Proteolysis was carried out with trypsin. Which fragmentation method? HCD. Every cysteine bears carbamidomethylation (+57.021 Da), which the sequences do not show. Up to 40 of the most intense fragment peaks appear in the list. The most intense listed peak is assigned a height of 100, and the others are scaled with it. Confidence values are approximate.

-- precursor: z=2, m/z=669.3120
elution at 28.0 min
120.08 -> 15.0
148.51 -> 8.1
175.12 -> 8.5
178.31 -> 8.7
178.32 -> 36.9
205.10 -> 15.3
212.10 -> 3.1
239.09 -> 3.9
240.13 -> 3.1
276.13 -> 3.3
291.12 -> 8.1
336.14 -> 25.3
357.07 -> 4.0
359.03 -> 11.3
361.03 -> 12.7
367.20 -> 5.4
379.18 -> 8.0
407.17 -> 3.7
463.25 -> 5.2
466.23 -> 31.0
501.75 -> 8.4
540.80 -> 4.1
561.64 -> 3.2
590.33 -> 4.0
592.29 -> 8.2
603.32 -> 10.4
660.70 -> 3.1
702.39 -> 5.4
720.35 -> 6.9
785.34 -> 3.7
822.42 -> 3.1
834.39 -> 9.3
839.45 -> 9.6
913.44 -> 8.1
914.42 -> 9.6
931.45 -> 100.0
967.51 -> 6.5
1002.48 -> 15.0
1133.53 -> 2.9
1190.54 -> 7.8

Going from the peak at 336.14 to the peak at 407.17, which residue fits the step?
The step is 71.03; alanine (A) has residue mass 71.04 and matches it.

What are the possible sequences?
FGMAPNQETNTK
Confidence: 0.99

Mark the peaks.
- immonium F, 120.08
- b2, 205.10
- internal PN, 212.10
- b3, 336.14
- a4, 379.18
- b4, 407.17
- y4, 463.25
- y8 2+, 466.23
- y9 2+, 501.75
- y5, 592.29
- y6, 720.35
- y7, 834.39
- y8-H2O, 913.44
- y8-NH3, 914.42
- y8, 931.45
- y9, 1002.48
- y10, 1133.53
- y11, 1190.54